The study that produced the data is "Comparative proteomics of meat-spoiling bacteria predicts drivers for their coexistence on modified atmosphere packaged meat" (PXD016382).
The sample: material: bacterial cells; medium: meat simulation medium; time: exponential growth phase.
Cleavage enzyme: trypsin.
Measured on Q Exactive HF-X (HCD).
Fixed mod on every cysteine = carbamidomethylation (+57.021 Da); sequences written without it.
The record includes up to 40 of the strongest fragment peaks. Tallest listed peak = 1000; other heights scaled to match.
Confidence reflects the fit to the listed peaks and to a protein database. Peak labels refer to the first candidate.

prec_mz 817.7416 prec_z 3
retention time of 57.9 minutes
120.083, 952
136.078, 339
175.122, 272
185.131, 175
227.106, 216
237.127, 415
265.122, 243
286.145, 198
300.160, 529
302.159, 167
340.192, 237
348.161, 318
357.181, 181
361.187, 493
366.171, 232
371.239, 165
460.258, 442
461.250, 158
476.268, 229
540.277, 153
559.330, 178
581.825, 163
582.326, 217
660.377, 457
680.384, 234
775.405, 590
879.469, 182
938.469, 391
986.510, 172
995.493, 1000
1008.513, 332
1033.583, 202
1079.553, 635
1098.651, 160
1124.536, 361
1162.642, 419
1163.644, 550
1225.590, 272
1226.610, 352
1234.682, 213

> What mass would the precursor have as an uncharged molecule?
2450.203 Da, found by subtracting 1.00728 from the m/z and multiplying the difference by 3.

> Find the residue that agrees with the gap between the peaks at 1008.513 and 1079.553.
The gap comes to 71.040. The residue that fits is alanine (A), residue mass 71.037.

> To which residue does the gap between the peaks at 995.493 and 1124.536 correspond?
The difference is 129.043, which corresponds to glutamate (E), residue mass 129.043.

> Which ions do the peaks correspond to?
y1: 175.122
y3: 361.187
y4: 460.258
y5: 559.330
y6: 660.377
y7: 775.405
y8: 938.469
y9: 995.493
y10: 1124.536
y11: 1225.590
b8: 879.469
b9: 1008.513
b10: 1079.553
b10²⁺: 540.277
int(AI): 185.131
int(VGE): 286.145
int(EAF): 348.161
F immonium: 120.083
Y immonium: 136.078

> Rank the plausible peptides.
LTAIHDDIEAFTEGYDTVVGER, probability 98%

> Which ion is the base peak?
m/z 995.493 is due to y9, that is, the last 9 residues (GYDTVVGER), charge 1+.